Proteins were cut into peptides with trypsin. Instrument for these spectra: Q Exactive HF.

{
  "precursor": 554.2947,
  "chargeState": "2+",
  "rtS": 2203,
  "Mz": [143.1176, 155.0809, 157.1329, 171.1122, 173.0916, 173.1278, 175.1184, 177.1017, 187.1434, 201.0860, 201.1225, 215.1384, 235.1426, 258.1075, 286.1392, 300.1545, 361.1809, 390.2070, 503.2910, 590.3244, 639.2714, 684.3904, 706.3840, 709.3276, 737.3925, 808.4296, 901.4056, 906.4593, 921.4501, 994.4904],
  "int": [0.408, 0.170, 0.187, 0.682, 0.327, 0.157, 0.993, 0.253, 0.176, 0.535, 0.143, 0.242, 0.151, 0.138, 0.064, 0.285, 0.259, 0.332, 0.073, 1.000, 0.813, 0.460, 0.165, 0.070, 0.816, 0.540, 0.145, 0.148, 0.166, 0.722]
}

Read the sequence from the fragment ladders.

Precursor at m/z 554.2947 and 2+, hence neutral mass 1106.575 Da.

The y series goes from the C-terminus, and its starting value is water plus a proton (19.018):
y1 175.1184: +156.1006 = R
y3 390.2070: +215.0886 = possibly N + T, or Q + S
y4 503.2910: +113.0840 = L/I
y5 590.3244: +87.0334 = S
y6 737.3925: +147.0681 = F
y7 808.4296: +71.0371 = A
y(n) 994.4904: +186.0608 = possibly W, or A + D, or E + G
From the last y ion to the intact peptide (MH+): 113.09 = L/I

b series (read from the N-terminus; start 1.007, a proton):
b2 171.1122: +170.1049 = possibly A + V, or G + L/I
b3 300.1545: +129.0423 = E

Given the precursor mass, the b ion at 171.1122 and the y ion at 994.4904 break bonds that are 57.01 apart: G

Sequence with mass gaps: LGEAFSL<gap 215.0886>R. L = Leu or Ile.

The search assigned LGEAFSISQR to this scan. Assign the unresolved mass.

215.0886 = SQ (calculated 215.091)
Total: 1106.572 Da calculated, 1106.575 Da from the precursor.

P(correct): 99%
Fragment ions: 590.3244 = y5; 175.1184 = y1; 737.3925 = y6; 994.4904 = y9; 171.1122 = b2; 808.4296 = y7; 201.0860 = int(EA); 143.1176 = a2; 390.2070 = y3; 173.0916 = int(EA-CO); 300.1545 = b3; 173.1278 = int(SI-CO); 201.1225 = int(SI); 258.1075 = int(GEA); 503.2910 = y4